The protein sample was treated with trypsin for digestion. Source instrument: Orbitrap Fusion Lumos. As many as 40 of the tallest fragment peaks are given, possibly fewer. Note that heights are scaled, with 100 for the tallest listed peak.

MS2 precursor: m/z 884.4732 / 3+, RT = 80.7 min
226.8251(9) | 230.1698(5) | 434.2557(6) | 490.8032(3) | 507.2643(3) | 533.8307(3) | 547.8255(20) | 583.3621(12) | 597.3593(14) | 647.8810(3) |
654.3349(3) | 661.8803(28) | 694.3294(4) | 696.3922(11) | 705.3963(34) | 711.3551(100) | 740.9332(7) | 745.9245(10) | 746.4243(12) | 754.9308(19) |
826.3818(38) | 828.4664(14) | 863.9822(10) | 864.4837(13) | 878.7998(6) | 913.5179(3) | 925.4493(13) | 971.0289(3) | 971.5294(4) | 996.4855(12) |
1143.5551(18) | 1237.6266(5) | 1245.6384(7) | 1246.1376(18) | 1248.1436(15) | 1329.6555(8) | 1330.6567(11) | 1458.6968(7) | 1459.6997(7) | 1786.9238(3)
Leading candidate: (+304.21)-EK(+304.21)NNVESVFAVNGFGFAGR with an M+1 precursor
Confidence in the match: 0.90
Formula: C107[13C]14H186N28[15N]4O34
Monoisotopic mass: 2649.4160 Da
Share of listed intensity explained: 59%
Bonds covered: 13 of 18
Stretches of unproven order: K2-N3, G15-R19
Peak labels:
226.8251(9) [unassigned] | 230.1698(5) [unassigned] | 434.2557(6) [b1] | 490.8032(3) [b3^2+] | 507.2643(3) [y5] | 533.8307(3) [unassigned] | 547.8255(20) [b4^2+] | 583.3621(12) [unassigned] | 597.3593(14) [b5^2+] | 647.8810(3) [unassigned] |
654.3349(3) [y6] | 661.8803(28) [b6^2+] | 694.3294(4) [y7-NH3] | 696.3922(11) [b7-H2O^2+] | 705.3963(34) [b7^2+] | 711.3551(100) [y7] | 740.9332(7) [unassigned] | 745.9245(10) [b8-H2O^2+] | 746.4243(12) [b8-NH3^2+] | 754.9308(19) [b8^2+] |
826.3818(38) [unassigned] | 828.4664(14) [b9^2+] | 863.9822(10) [b10^2+] | 864.4837(13) [b10^2+ isotope] | 878.7998(6) [unassigned] | 913.5179(3) [b11^2+] | 925.4493(13) [unassigned] | 971.0289(3) [unassigned] | 971.5294(4) [unassigned] | 996.4855(12) [unassigned] |
1143.5551(18) [unassigned] | 1237.6266(5) [unassigned] | 1245.6384(7) [unassigned] | 1246.1376(18) [unassigned] | 1248.1436(15) [unassigned] | 1329.6555(8) [unassigned] | 1330.6567(11) [unassigned] | 1458.6968(7) [unassigned] | 1459.6997(7) [unassigned] | 1786.9238(3) [unassigned]